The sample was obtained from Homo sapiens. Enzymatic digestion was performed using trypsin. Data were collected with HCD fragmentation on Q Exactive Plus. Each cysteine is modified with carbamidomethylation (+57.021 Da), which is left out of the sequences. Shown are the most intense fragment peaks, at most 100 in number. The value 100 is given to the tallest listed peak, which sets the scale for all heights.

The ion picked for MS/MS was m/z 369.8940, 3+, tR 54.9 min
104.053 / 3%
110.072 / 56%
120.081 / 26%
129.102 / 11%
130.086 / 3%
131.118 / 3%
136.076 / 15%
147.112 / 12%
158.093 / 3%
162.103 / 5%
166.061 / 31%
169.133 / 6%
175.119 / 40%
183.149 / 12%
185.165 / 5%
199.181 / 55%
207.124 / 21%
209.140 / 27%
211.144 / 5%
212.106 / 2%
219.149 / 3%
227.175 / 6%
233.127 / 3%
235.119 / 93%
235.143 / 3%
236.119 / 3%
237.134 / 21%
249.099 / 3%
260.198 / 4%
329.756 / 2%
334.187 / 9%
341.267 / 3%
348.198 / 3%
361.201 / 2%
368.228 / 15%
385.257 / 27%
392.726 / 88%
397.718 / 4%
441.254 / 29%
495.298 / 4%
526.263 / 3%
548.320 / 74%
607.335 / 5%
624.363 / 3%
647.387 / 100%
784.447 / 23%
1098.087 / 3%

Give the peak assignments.
175.119,y1 +R
385.257,y3 +PI
548.320,y4 +Y
647.387,y5 +V
784.447,y6 +H
392.726,y6^2
441.254,y7^2 +P
227.175,b2 +IL
158.093,y1-NH3
368.228,y3-NH3
199.181,a2
183.149,int LP-CO
207.124,int PH-CO
209.140,int HV-CO
211.144,int LP
235.119,int PH
237.134,int HV
334.187,int PHV
110.072,Imm-H
136.076,Imm-Y

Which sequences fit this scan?
ILPHVYPIR (confidence 99%)

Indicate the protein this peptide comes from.
Long-chain fatty acid transport protein 1 (SLC27A1, Q6PCB7), residues 412 to 420.

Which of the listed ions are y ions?
y1, y3, y4, y5, y6 and y7.

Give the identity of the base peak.
Ion: y5. m/z: 647.387. Corresponds to the last 5 residues (VYPIR), charge 1+.

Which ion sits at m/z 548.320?
It is y4 at m/z 548.320: the last 4 residues (YPIR), charge 1+.